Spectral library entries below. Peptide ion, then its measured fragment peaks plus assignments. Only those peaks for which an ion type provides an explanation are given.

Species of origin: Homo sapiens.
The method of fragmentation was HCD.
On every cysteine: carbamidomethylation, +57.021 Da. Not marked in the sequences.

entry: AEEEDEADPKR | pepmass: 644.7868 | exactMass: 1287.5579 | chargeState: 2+
#m/z,rel_int,Annotation
173.092,489,a2
175.119,204,y1
201.087,558,b2
213.087,38,DP internal
226.155,94,PK internal
231.097,86,EE-CO internal
241.082,125,EE-H2O internal
245.076,81,ED internal
259.092,142,EE internal
312.118,26,b3-H2O
316.114,32,DEA internal
330.129,154,b3
356.109,107,EED-H2O internal
370.124,31,EEE-H2O internal
374.119,61,EED internal
383.239,79,y3-NH3
388.135,27,EEE internal
400.266,999,y3
415.703,37,y7++
459.172,33,b4
471.219,42,y8-H2O++
480.224,50,y8++
515.292,152,y4
535.740,141,y9-H2O++
544.745,67,y9++
556.187,32,b5-H2O
574.198,40,b5
586.330,245,y5
600.262,68,y10-H2O++
609.266,44,y10++
697.360,41,y6-H2O
715.372,227,y6
830.399,480,y7
941.431,56,y8-H2O
959.441,361,y8
1070.471,84,y9-H2O
1088.483,415,y9
1217.524,27,y10
Estimated confidence: confident

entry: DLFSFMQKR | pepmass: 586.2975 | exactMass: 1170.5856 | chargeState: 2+
#m/z,rel_int,Annotation
120.081,648,immonium F
175.119,257,y1
201.123,999,a2
207.112,169,FS-CO internal
217.096,24,FS-H2O internal
229.118,337,b2
235.107,109,FS internal
260.106,33,MQ internal
281.659,27,y4++
286.187,32,y2-NH3
303.213,74,y2
355.193,130,y5++
358.175,28,b3-H2O
364.166,37,FSF-H2O internal
376.185,61,b3
382.175,12,FSF internal
389.704,11,y6-H2O++
398.709,156,y6++
413.258,22,y3-H2O
414.245,19,y3-NH3
431.271,183,y3
445.207,56,b4-H2O
463.237,64,y7-H2O++
472.243,219,y7++
528.783,38,y8++
545.287,34,y4-NH3
562.311,381,y4
692.353,29,y5-NH3
709.380,442,y5
778.404,46,y6-H2O
779.384,66,y6-NH3
796.411,969,y6
925.474,28,y7-H2O
926.461,54,y7-NH3
943.480,476,y7
Estimated confidence: confident

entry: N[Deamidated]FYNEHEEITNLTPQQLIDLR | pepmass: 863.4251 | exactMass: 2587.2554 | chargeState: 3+
#m/z,rel_int,Annotation
215.139,30,IT internal
216.098,39,TN internal
226.118,72,PQ internal
228.135,37,NL internal
235.108,82,a2
263.102,48,b2
288.203,295,y2
329.181,32,ITN internal
354.178,48,PQQ internal
403.230,55,y3
491.787,230,y8++
516.310,50,y4
542.311,30,y9++
629.398,64,y5
630.762,85,b10-H2O++
639.769,37,b10++
687.786,35,b11-H2O++
695.376,56,PQQLID internal
696.788,44,b11++
753.324,60,b12++
757.458,109,y6
795.345,39,b13-NH3++
803.855,51,b13++
806.312,41,b6
857.752,17,precursor-NH3+++
885.514,48,y7
935.352,50,b7
982.568,999,y8
1064.392,165,b8
1083.614,185,y9
1177.482,167,b9
1196.688,32,y10
1260.508,84,b10-H2O
1278.522,57,b10
1374.562,42,b11-H2O
1392.570,114,b11
1505.660,51,b12
1588.682,54,b13-H2O
1606.696,47,b13
Estimated confidence: confident

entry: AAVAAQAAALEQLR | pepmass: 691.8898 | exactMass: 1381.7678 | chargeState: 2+
#m/z,rel_int,Annotation
115.087,256,a2
143.081,492,b2
175.119,468,y1
214.118,468,AAA internal
242.150,695,b3
271.140,333,AAQ internal
313.187,406,b4
342.176,161,AAQA internal
384.225,237,b5
416.259,311,y3
545.302,412,y4
658.390,513,y5
729.423,582,y6
800.463,999,y7
871.497,769,y8
982.533,163,y9-NH3
999.561,456,y9
1070.594,436,y10
1141.634,161,y11
1142.631,201,y11 M+1
Estimated confidence: confident